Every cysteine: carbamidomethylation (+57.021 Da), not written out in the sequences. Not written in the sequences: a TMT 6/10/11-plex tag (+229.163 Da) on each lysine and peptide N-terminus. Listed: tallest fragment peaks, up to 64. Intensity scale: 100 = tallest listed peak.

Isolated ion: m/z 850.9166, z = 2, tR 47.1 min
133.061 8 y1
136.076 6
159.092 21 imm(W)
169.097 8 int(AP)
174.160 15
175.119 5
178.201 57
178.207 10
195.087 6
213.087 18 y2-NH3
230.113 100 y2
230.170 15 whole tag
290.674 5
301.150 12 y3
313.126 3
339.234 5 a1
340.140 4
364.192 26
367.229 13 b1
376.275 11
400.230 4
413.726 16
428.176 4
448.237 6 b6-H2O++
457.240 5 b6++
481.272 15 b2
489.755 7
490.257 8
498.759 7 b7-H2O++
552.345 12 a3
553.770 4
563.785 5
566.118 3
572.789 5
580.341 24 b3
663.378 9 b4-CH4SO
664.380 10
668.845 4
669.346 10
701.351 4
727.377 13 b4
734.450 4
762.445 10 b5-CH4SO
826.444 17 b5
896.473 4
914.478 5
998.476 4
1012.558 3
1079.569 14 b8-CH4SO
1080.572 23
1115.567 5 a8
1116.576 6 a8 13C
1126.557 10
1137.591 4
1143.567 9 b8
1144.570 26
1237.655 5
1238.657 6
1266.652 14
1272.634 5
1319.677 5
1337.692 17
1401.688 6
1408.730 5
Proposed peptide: HNVM(ox)VSTEWAAPN
Match confidence: 99%
Elemental formula: C71[13C]4H114N19[15N]O23S
Calculated mass: 1699.8191 Da
Stretches of unproven order: T7-E8, W9-A10

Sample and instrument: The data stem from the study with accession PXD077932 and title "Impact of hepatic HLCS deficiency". Sample species: Mus musculus. Experimental condition: run type: fraction series; material: liver; genotype: Hlcs floxed; time: 24 h fasted; tmt mix: eGFP-injected control and iCre-injected Hlcs liver knockout; fraction: 17. Enzyme: trypsin. Peptides were fragmented with HCD and the spectra were recorded on Orbitrap Fusion Lumos.